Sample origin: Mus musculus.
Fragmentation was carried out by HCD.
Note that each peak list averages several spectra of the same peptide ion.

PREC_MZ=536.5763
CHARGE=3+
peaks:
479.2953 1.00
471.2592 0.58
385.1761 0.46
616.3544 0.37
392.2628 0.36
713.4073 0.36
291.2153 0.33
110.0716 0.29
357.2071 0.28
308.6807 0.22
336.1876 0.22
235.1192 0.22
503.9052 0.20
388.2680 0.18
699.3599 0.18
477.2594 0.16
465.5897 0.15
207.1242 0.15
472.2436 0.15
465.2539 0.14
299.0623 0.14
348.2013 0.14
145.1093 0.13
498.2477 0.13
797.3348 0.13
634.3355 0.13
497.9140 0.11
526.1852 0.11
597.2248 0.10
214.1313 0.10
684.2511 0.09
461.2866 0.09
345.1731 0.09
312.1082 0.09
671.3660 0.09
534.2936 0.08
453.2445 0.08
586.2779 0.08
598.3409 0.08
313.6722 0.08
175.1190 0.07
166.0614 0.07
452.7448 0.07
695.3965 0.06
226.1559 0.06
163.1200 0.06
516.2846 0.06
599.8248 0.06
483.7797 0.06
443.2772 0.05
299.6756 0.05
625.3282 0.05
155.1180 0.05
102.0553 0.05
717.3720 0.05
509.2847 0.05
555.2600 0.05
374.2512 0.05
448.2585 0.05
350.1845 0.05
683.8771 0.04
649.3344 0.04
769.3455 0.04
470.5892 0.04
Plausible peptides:
  [iTRAQ4plex]-S[Phospho]MTAS[Phospho]LPHSTK[iTRAQ4plex] (0.70)
  [iTRAQ4plex]-S[Phospho]MT[Phospho]ASLPHSTK[iTRAQ4plex] (0.25)
Positional isomers that this scan does not fully resolve.
Protein's organism: Mus musculus
Peak assignments, taking the likeliest candidate:
  291.2153 y1
  392.2628 y2
  479.2953 y3
  616.3544 y4
  308.6807 y4(2+)
  713.4073 y5
  357.2071 y5(2+)
  312.1082 b1
  374.2512 y2-H2O
  461.2866 y3-H2O
  598.3409 y4-H2O
  299.6756 y4-H2O(2+)
  695.3965 y5-H2O
  348.2013 y5-H2O(2+)
  448.2585 y7-H3PO4(2+)
  483.7797 y8-H3PO4(2+)
  599.8248 y10-H3PO4(2+)
  345.1731 b2-H3PO4
  526.1852 b3-H2O
  597.2248 b4-H2O
  684.2511 b5-H3PO4
  797.3348 b6-H3PO4
  207.1242 int. PH-CO
  235.1192 int. PH
  110.0716 Imm-H
  145.1093 intact tag